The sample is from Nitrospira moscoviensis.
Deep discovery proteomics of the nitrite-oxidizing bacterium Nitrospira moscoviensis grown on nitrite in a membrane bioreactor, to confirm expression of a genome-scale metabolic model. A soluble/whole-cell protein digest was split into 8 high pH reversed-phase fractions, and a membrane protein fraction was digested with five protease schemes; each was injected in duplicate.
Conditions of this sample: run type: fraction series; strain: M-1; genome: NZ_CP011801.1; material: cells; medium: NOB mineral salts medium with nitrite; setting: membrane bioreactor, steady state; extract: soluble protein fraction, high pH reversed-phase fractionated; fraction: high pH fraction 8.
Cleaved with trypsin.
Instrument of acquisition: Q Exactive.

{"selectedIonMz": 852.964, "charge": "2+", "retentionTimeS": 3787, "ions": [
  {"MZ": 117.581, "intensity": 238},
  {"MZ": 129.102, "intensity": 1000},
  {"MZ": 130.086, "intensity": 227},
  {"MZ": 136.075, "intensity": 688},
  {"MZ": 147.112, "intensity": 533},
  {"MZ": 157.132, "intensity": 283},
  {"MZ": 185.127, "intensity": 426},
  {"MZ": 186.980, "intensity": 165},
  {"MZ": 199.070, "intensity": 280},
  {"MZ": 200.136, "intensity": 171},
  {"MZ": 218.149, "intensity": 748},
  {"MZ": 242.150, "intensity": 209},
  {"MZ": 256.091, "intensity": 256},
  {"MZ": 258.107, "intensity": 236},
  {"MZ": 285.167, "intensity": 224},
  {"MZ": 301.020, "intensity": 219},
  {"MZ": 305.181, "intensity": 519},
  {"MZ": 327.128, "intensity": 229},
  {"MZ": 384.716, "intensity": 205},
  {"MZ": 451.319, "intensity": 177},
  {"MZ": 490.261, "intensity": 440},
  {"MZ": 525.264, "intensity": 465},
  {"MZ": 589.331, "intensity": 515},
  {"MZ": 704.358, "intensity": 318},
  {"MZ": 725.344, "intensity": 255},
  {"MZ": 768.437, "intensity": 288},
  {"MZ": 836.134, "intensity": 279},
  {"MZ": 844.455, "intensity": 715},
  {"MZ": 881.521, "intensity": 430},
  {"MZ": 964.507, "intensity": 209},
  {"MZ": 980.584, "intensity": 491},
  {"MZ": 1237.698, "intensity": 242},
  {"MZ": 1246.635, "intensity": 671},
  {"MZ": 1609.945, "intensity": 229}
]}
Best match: QREILQLVAEGYSAK
Assignment confidence: very high
Lower-ranked matches: nothing close
Modified residues: none
Calculated monoisotopic mass: 1703.9206 Da
Matched intensity: 57%
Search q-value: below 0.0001
Order taken from the database: Q1-R2, E3-Q6, A9-E10
Interpreted peaks: y1-H2O+ (129.102); y1-NH3+ (130.086); imm Y (136.075); y1+ (147.112); y2-H2O+ (200.136); y2+ (218.149); internal AEG (258.107); b2+ (285.167); y3+ (305.181); y5+ (525.264); y7+ (725.344); b6+ (768.437); precursor-NH3++ (844.455); b7+ (881.521); b8+ (980.584); b11+ (1237.698)
Likely also present: LAGSEPANFLDVGGGATK (2+, m/z 852.43): b2+ (185.127); b3+ (242.150); y6+ (490.261); y7+ (589.331); y8+ (704.358); y10+ (964.507); y13+ (1246.635)